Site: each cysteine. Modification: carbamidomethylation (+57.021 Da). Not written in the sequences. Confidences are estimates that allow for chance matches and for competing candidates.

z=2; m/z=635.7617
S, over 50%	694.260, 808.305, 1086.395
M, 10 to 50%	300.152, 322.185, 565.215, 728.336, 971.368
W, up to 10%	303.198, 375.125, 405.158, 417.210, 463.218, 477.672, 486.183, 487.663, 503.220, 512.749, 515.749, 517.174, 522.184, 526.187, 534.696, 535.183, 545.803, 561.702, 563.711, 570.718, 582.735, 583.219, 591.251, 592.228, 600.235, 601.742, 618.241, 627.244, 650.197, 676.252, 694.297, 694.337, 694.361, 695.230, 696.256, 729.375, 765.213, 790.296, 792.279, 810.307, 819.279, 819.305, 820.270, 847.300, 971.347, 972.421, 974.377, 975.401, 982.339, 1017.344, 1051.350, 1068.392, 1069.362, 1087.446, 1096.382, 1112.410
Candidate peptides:
1) ALDYNEY(+79.97)FR	99%
Mods: phosphorylation on Y7; Chemical formula: C55H76N13O20P; Calculated mass: 1269.5067 Da; Explained intensity: 68%; Cleavages seen: 8 of 8; Observed mass: 1269.509 Da; Cleavage: one end was not made by the enzyme; Order taken from the database: none
Fragment annotation:
  300.152 b3
  322.185 y2
  463.218 b4
  477.672 y6-NH3^2
  486.183 y6^2
  522.184 internal DYNE
  534.696 y7-H2O^2
  535.183 y7-NH3^2
  565.215 y3
  600.235 y8^2
  627.244 parent-NH3^2
  676.252 y4-H2O
  694.260 y4
  790.296 y5-H2O
  808.305 y5
  971.368 y6
  1068.392 y7-H2O
  1069.362 y7-NH3
  1086.395 y7
  1096.382 b8

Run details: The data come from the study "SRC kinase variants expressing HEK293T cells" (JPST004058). Taxonomy: Homo sapiens. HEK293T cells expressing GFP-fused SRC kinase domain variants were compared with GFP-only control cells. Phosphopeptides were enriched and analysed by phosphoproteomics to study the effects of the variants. Conditions of this sample: strain: HEK293T; material: cell lysate; extract: TiO2 phosphopeptide enrichment. Protein digestion was performed with trypsin.